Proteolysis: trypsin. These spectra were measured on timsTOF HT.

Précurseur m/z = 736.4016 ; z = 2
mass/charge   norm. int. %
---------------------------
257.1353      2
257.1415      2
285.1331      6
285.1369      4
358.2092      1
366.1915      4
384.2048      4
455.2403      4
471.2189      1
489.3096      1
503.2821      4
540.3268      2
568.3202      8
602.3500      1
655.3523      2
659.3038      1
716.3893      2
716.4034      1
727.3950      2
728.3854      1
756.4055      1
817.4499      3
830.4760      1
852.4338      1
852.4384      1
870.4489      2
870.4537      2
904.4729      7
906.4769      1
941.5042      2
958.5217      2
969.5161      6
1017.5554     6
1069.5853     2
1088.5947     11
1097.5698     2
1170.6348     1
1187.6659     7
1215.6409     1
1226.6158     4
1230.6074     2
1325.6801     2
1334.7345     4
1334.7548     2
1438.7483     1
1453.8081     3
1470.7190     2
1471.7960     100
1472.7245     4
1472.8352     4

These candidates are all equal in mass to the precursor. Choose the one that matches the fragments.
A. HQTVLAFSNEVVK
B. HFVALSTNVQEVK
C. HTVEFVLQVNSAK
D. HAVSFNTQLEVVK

The answer is HFVALSTNVQEVK, option B.

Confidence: 0.99
Peak labels:
m/z 257.1415: a2
m/z 285.1331: b2
m/z 366.1915: b3-H2O
m/z 384.2048: b3
m/z 455.2403: b4
m/z 471.2189: NVQE internal
m/z 503.2821: y4
m/z 540.3268: a5
m/z 568.3202: b5
m/z 602.3500: y5
m/z 655.3523: b6
m/z 716.3893: y6
m/z 727.3950: prec-H2O^2
m/z 756.4055: b7
m/z 817.4499: y7
m/z 852.4384: b8-H2O
m/z 870.4489: b8
m/z 904.4729: y8
m/z 969.5161: b9
m/z 1017.5554: y9
m/z 1069.5853: a10
m/z 1088.5947: y10
m/z 1097.5698: b10
m/z 1170.6348: y11-NH3
m/z 1187.6659: y11
m/z 1226.6158: b11
m/z 1325.6801: b12
m/z 1334.7345: y12
m/z 1471.7960: prec